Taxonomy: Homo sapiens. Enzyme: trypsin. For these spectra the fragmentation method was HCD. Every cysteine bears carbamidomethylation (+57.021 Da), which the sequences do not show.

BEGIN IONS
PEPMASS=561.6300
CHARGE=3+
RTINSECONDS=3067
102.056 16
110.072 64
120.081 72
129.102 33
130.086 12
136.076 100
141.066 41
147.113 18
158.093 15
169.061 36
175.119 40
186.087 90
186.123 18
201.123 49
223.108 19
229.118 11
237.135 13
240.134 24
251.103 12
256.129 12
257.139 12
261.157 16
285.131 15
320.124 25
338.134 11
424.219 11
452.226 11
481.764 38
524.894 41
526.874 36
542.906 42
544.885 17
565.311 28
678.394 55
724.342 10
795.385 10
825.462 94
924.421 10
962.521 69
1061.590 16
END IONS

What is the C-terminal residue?
The residue is arginine (R).

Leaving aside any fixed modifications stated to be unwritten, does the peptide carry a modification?
No reportable modification.

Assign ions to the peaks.
175.119 is y1, 452.226 is y3, 565.311 is y4, 678.394 is y5, 825.462 is y6, 962.521 is y7, 481.764 is y7^2, 1061.590 is y8, 186.087 is b2, 169.061 is b2-NH3, 158.093 is a2, 223.108 is int(SY-CO), 237.135 is int(VH), 251.103 is int(SY), 320.124 is int(SSY-H2O), 338.134 is int(SSY), 110.072 is immonium H, 120.081 is immonium F, 136.076 is immonium Y

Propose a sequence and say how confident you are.
ANVSSYVHFLLNYR - very likely

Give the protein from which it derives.
High mobility group protein B4 (HMGB4, Q8WW32), residues 11 to 24.

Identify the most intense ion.
At m/z 136.076 the ion is immonium Y, which denotes the immonium ion of tyrosine.

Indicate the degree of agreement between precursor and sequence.
m/z (calc) = 561.6265; error = +6.3 ppm.

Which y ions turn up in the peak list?
y1, y3, y4, y5, y6, y7 and y8.